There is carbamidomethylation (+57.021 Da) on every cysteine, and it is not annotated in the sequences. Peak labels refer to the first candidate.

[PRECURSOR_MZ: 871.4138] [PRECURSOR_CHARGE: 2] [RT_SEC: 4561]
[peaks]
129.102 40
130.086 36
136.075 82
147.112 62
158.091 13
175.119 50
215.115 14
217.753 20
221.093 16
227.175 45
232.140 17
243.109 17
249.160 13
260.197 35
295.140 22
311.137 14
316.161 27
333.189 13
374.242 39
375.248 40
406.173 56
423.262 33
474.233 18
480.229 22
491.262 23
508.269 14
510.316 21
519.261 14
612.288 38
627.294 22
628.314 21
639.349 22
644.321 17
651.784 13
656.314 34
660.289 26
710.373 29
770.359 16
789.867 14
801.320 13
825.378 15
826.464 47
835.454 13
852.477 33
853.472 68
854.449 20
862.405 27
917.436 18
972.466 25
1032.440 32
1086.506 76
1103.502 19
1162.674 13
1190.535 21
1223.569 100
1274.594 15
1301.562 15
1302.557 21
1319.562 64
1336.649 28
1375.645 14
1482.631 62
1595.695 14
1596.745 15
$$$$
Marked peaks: 147.112 y1 | 260.197 y2 | 423.262 y3 | 710.373 y6 | 972.466 y8 | 1086.506 y9 | 1223.569 y10 | 612.288 y10++ | 1336.649 y11 | 789.867 y14++ | 221.093 b2 | 406.173 b4 | 519.261 b5 | 656.314 b6 | 770.359 b7 | 917.436 b8 | 1032.440 b9 | 1103.502 b10 | 1190.535 b11 | 1319.562 b12 | 660.289 b12++ | 1482.631 b13 | 1595.695 b14 | 129.102 y1-H2O | 130.086 y1-NH3 | 1301.562 b12-H2O | 1302.557 b12-NH3 | 651.784 b12-NH3++ | 491.262 a5 | 862.405 p-H2O++ | 243.109 GGQ internal | 136.075 imm(Y)
Interpretation: YGGQIHNFDASEYIK
Reliability: confident
Elemental formula: C79H112N20O25; Calculated mass: 1740.8107 Da; Backbone bonds with an ion: 13 of 14; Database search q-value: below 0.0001; Source protein: 3-oxoacyl-(Acyl-carrier-protein) synthase 2 (BATR1942_00925, A0ABM5LTI8); Protein positions: 48-62; Taxon: Bacillus atrophaeus; Precursor neutral mass: 1740.813 Da

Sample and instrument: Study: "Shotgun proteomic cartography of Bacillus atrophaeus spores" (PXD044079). In terms of species, the sample is from Bacillus atrophaeus ATCC 9372. Sample details: strain: ATCC 9372; material: spores; extract: SDS-PAGE single band, trypsin digest. Protein cleavage by trypsin. Measurements were performed with Q Exactive HF as the instrument.